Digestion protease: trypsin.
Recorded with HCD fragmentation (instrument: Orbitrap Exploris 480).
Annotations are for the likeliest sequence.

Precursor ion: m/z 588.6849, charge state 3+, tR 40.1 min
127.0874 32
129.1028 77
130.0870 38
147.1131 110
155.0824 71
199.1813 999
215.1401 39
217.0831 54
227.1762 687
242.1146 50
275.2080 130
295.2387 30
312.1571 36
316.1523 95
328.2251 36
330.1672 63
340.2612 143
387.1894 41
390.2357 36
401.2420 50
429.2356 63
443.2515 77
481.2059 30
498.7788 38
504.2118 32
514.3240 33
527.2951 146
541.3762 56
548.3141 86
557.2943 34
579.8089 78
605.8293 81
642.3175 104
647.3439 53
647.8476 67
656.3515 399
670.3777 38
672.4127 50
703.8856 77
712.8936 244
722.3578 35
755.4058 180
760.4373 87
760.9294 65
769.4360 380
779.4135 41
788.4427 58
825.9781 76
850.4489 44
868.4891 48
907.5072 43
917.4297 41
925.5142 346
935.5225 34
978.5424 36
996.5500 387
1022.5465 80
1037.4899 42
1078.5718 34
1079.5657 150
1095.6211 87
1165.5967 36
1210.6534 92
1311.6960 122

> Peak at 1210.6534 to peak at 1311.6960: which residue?
Gap 101.0426: threonine (T), residue mass 101.0477.

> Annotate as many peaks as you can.
m/z 129.1028: y1-H2O
m/z 130.0870: y1-NH3
m/z 147.1131: y1
m/z 199.1813: a2
m/z 215.1401: internal LT
m/z 217.0831: internal TD
m/z 227.1762: b2
m/z 275.2080: y2
m/z 312.1571: internal LTD-H2O
m/z 316.1523: internal TDV
m/z 328.2251: internal LLT
m/z 330.1672: internal LTD
m/z 340.2612: b3
m/z 387.1894: internal TDVA
m/z 390.2357: y3
m/z 429.2356: internal LTDV
m/z 443.2515: internal LLTD
m/z 481.2059: internal LDHD
m/z 498.7788: y9++
m/z 527.2951: y4
m/z 548.3141: y10++
m/z 605.8293: y11++
m/z 642.3175: y5
m/z 647.3439: y12-H2O++
m/z 647.8476: y12-H2O++ iso1
m/z 656.3515: y12++
m/z 703.8856: y13-H2O++
m/z 712.8936: y13++
m/z 755.4058: y6
m/z 760.4373: y14-H2O++
m/z 760.9294: y14-NH3++
m/z 769.4360: y14++
m/z 825.9781: y15++
m/z 868.4891: y7
m/z 907.5072: y8-H2O
m/z 925.5142: y8
m/z 978.5424: y9-H2O
m/z 996.5500: y9
m/z 1095.6211: y10
m/z 1210.6534: y11
m/z 1311.6960: y12

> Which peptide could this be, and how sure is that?
LLLLTDVAGILDHDKK
Probability: 99%

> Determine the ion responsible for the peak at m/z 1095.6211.
m/z 1095.6211 = y10; the last 10 residues (VAGILDHDKK), charge 1+.